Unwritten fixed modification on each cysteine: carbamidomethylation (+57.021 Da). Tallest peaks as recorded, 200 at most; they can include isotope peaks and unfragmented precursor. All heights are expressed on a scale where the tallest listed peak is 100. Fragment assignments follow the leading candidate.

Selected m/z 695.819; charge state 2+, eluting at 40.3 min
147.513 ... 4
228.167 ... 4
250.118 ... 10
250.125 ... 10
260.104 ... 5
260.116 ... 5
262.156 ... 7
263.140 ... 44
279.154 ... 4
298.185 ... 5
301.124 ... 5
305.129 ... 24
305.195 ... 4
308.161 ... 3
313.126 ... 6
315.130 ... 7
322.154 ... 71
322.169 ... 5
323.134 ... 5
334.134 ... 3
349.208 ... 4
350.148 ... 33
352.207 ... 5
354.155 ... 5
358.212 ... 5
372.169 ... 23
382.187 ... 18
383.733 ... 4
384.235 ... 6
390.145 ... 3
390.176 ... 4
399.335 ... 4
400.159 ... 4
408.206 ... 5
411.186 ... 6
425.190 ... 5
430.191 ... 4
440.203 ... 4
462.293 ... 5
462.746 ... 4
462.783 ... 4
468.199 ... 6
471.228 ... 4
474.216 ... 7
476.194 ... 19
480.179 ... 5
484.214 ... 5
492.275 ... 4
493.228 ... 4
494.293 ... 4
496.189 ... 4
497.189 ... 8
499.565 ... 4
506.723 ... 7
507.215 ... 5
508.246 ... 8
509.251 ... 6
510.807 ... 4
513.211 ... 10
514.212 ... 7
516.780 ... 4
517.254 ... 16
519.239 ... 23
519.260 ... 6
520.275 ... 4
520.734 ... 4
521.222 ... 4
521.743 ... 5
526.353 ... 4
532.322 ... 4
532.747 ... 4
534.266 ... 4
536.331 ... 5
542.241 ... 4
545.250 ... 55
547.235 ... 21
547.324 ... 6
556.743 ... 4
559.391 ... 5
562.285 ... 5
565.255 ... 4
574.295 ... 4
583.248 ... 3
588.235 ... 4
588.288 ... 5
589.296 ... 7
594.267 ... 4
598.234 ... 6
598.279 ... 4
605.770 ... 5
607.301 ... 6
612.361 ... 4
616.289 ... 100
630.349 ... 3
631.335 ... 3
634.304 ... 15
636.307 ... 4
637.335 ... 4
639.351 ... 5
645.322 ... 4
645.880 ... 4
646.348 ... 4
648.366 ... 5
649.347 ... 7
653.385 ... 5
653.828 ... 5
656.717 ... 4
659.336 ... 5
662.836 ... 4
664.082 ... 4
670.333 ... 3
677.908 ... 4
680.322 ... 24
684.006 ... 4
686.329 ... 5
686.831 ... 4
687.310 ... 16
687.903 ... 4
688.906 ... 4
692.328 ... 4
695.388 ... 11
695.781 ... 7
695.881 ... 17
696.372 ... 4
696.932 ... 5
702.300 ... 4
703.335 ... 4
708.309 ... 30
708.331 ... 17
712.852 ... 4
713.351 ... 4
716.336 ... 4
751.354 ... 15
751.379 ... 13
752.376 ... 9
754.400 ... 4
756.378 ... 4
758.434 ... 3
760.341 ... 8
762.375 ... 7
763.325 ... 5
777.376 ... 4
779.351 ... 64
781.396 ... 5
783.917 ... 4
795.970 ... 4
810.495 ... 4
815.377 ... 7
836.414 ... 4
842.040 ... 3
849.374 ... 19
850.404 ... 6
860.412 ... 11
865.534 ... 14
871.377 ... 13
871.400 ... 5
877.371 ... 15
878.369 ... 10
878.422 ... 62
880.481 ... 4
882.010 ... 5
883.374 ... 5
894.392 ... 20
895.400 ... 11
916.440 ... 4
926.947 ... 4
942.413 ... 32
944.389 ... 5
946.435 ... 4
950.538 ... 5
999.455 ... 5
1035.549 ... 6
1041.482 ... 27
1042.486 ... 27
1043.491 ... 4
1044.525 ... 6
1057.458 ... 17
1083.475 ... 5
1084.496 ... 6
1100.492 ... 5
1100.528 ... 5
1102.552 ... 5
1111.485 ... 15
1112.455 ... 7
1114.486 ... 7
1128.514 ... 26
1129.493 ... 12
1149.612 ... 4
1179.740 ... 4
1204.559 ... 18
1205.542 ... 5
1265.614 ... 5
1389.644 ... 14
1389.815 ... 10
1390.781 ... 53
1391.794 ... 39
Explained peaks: [(263.140, "y2 +PF"), (634.304, "y5 +HYA"), (878.422, "y7 +PF"), (1041.482, "y8 +Y"), (1204.559, "y9 +Y"), (350.148, "b2 +WY"), (513.211, "b3 +Y"), (894.392, "b6 +PFH"), (1057.458, "b7 +Y"), (1128.514, "b8 +A"), (322.154, "a2"), (687.310, "prec-NH3²⁺"), (372.169, "int(HYA)"), (382.187, "int(PFH)"), (519.239, "int(FHYA)"), (545.250, "int(YPFH)"), (616.289, "int(PFHYA)"), (514.212, "b3 13C"), (895.400, "b6 13C"), (1042.486, "y8 13C"), (1043.491, "y8 13C2")]
Potential peptides:
#1 WYYPFHYAPF (99%)
Theoretical neutral mass: 1389.6182 Da | Explained intensity: 33% | Backbone bonds with an ion: 7 of 9 | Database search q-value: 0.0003 | Organism: Mus musculus | Peptide ends: one end was not made by the enzyme | Residues the ladder does not order: P4-F5, P9-F10

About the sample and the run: Organism: Mus musculus. Recorded for this sample: material: bone marrow myeloma cells; treatment: immunoprecipitation with anti-YBX1 antibody; extract: YBX1 immunoprecipitate, in-gel trypsin digest. Digestion: trypsin. Acquisition details: instrument Q Exactive HF, fragmentation CID.